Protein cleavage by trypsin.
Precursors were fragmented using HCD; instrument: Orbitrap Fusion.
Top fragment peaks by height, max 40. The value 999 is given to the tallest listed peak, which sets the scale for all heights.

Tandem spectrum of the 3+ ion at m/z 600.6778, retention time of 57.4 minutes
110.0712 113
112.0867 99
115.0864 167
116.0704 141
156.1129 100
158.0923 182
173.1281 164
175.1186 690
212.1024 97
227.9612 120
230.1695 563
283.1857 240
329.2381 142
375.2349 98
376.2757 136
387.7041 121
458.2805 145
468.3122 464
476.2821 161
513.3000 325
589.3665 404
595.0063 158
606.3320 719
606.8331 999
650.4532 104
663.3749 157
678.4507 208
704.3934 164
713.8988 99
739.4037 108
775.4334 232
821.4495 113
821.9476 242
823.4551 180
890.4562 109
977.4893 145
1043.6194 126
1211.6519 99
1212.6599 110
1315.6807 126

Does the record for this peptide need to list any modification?
Yes. Modification(s): a TMT 6/10/11-plex tag on the N-terminus.

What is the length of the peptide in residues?
Number of residues: 14.

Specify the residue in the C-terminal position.
Arginine, written R.

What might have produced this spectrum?
- [TMT6plex]-VRPLQSDADLTSLR 99%

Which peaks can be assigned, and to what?
112.0867 immonium R-NH3
158.0923 y1-NH3
175.1186 y1
230.1695 whole tag
283.1857 b3-NH3 2+
329.2381 b1
375.2349 y3
468.3122 b2-NH3
476.2821 y4
513.3000 b7 2+
589.3665 y5
595.0063 precursor-NH3 3+
606.3320 b9 2+
606.8331 b9 2+ isotope
678.4507 b4-NH3
704.3934 y6
775.4334 y7
890.4562 y8
977.4893 y9
1211.6519 b9
1212.6599 b9 isotope
1315.6807 y12